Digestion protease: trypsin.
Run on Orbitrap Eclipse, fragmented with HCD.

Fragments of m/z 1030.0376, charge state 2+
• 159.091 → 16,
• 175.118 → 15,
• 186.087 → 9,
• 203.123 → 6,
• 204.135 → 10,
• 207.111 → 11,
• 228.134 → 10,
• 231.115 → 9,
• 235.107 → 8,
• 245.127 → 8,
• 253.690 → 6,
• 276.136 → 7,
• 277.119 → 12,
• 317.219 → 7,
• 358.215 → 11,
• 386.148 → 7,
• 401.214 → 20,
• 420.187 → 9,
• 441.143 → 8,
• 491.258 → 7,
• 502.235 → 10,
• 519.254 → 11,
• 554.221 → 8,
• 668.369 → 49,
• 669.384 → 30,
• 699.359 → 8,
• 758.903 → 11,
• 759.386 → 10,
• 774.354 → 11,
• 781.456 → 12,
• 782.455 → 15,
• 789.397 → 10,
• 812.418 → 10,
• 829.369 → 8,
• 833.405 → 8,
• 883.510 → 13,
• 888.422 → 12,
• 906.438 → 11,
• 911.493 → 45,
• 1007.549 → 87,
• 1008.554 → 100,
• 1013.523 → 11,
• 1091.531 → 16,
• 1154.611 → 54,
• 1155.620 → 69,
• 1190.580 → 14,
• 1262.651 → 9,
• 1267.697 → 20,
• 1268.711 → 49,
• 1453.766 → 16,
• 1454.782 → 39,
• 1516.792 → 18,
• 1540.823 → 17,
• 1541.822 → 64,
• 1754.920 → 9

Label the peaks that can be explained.
imm(W): 159.091
y1: 175.118
a2: 207.111
b2: 235.107
y3: 401.214
b4: 420.187
a5: 491.258
b5-NH3: 502.235
b5: 519.254
y6: 668.369
b7-H2O: 774.354
y7: 781.456
b8-NH3: 888.422
y9: 1007.549
y9 iso1: 1008.554
y10: 1154.611
y10 iso1: 1155.620
y11: 1267.697
y12: 1453.766
y13: 1540.823

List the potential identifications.
FSANVSWLFPELPGLPER (0.99)

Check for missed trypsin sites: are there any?
No site was missed.

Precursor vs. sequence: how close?
Expected m/z 1030.0360; deviation +1.5 ppm.